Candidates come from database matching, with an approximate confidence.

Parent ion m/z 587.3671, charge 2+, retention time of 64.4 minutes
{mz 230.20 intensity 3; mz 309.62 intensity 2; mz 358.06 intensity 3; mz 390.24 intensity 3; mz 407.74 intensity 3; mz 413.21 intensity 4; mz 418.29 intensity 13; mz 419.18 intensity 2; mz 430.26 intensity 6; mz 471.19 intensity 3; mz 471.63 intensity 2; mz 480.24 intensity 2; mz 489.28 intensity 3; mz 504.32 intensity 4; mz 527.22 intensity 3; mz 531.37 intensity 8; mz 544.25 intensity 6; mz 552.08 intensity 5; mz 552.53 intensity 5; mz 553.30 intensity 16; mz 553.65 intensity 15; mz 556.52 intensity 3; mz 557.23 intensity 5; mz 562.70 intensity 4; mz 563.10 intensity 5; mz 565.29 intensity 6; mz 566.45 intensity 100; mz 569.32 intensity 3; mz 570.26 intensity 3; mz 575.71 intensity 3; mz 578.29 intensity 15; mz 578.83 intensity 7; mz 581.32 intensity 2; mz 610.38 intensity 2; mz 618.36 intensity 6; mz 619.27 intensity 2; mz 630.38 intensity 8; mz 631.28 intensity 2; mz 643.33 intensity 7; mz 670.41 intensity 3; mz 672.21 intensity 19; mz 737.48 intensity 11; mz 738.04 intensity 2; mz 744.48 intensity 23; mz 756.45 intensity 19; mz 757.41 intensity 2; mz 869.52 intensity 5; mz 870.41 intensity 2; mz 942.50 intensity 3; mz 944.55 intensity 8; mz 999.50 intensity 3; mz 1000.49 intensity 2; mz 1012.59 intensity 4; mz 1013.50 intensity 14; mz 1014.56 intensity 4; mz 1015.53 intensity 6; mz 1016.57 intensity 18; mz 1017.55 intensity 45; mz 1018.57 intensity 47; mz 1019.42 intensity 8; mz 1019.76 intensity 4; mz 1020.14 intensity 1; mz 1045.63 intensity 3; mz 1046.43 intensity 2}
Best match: (tmtpro)-LLVNPTGR
Confidence: 0.99
Could also be: nothing close
Modifications: a TMTpro tag on the N-terminus
Chemical formula: C46[13C]7H93N13[15N]2O14
Calculated mass: 1172.7202 Da
Mass error: -0.5 ppm
Intensity explained: 24%
Bond coverage: 6 of 7
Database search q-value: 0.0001
Fragment matches:
{mz 230.20 intensity 3 = unassigned; mz 309.62 intensity 2 = unassigned; mz 358.06 intensity 3 = unassigned; mz 390.24 intensity 3 = a1; mz 407.74 intensity 3 = unassigned; mz 413.21 intensity 4 = y4-NH3; mz 418.29 intensity 13 = b1; mz 419.18 intensity 2 = b1 13C; mz 430.26 intensity 6 = y4; mz 471.19 intensity 3 = unassigned; mz 471.63 intensity 2 = unassigned; mz 480.24 intensity 2 = unassigned; mz 489.28 intensity 3 = unassigned; mz 504.32 intensity 4 = unassigned; mz 527.22 intensity 3 = y5-NH3; mz 531.37 intensity 8 = b2; mz 544.25 intensity 6 = y5; mz 552.08 intensity 5 = unassigned; mz 552.53 intensity 5 = unassigned; mz 553.30 intensity 16 = unassigned; mz 553.65 intensity 15 = unassigned; mz 556.52 intensity 3 = unassigned; mz 557.23 intensity 5 = unassigned; mz 562.70 intensity 4 = unassigned; mz 563.10 intensity 5 = unassigned; mz 565.29 intensity 6 = unassigned; mz 566.45 intensity 100 = unassigned; mz 569.32 intensity 3 = unassigned; mz 570.26 intensity 3 = unassigned; mz 575.71 intensity 3 = unassigned; mz 578.29 intensity 15 = p-H2O++; mz 578.83 intensity 7 = unassigned; mz 581.32 intensity 2 = unassigned; mz 610.38 intensity 2 = unassigned; mz 618.36 intensity 6 = unassigned; mz 619.27 intensity 2 = unassigned; mz 630.38 intensity 8 = b3; mz 631.28 intensity 2 = b3 13C; mz 643.33 intensity 7 = y6; mz 670.41 intensity 3 = unassigned; mz 672.21 intensity 19 = unassigned; mz 737.48 intensity 11 = unassigned; mz 738.04 intensity 2 = unassigned; mz 744.48 intensity 23 = b4; mz 756.45 intensity 19 = y7; mz 757.41 intensity 2 = y7 13C; mz 869.52 intensity 5 = unassigned; mz 870.41 intensity 2 = unassigned; mz 942.50 intensity 3 = b6; mz 944.55 intensity 8 = unassigned; mz 999.50 intensity 3 = b7; mz 1000.49 intensity 2 = b7 13C; mz 1012.59 intensity 4 = unassigned; mz 1013.50 intensity 14 = unassigned; mz 1014.56 intensity 4 = unassigned; mz 1015.53 intensity 6 = unassigned; mz 1016.57 intensity 18 = unassigned; mz 1017.55 intensity 45 = unassigned; mz 1018.57 intensity 47 = unassigned; mz 1019.42 intensity 8 = unassigned; mz 1019.76 intensity 4 = unassigned; mz 1020.14 intensity 1 = unassigned; mz 1045.63 intensity 3 = unassigned; mz 1046.43 intensity 2 = unassigned}

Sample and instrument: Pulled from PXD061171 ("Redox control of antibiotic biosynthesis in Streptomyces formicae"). Taxonomy: Streptomyces formicae. Sample details: material: whole-cell biomass; medium: SFM agar; time: 5 days growth. Digestion protease: trypsin. Fragmentation by CID; spectra measured on Orbitrap Eclipse. Fragment masses are of low resolution, good to about 0.5 m/z.